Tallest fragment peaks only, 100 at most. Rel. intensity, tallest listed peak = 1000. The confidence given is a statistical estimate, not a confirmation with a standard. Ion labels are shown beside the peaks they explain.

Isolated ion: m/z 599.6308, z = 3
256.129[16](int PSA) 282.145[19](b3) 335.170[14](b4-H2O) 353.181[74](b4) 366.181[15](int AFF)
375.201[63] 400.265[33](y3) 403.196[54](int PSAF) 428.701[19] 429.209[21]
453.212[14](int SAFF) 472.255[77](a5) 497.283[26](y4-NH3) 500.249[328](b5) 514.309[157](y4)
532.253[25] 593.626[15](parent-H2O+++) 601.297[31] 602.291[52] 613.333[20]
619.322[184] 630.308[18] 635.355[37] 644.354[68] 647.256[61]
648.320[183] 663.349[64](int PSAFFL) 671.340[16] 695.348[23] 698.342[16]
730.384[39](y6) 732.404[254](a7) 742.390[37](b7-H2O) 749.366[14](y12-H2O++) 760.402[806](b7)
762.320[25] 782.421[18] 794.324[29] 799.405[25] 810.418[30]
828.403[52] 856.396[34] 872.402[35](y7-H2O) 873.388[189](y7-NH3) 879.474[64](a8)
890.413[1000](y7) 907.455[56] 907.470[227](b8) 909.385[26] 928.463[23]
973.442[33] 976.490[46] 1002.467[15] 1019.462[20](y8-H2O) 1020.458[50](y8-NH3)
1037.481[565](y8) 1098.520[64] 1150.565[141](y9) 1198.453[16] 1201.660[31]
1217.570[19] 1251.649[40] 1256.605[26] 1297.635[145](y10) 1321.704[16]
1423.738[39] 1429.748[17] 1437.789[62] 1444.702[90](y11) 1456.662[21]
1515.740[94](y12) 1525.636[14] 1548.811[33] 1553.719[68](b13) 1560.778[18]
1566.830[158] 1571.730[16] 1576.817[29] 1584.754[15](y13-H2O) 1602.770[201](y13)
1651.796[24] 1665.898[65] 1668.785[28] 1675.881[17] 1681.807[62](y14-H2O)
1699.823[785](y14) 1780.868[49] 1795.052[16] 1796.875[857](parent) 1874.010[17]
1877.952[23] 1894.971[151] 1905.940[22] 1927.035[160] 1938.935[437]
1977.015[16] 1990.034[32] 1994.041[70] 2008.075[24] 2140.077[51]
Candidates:
1. PPSAFFLFC(+57.02)SENRPK	firm, 99%
Modifications: carbamidomethylation on C9
Formula: C83H121N21O22S
Error: -0.6 ppm
Intensity explained: 68%
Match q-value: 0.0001
Taxon: Mus musculus
Neutral mass: 1795.871 Da
Stretches of unproven order: S10-E11, P14-K15

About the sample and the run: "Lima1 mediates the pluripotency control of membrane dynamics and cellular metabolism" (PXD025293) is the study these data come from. Sample from Mus musculus. The sample: treatment: proximity-dependent biotinylation of Lima1 interactors; extract: anti-biotin antibody enrichment of biotinylated peptides. Peptides were produced with trypsin as the protease. The measurements were made on timsTOF Pro. Multiply charged fragments may be listed at their singly charged m/z, since the data were charge-deconvoluted.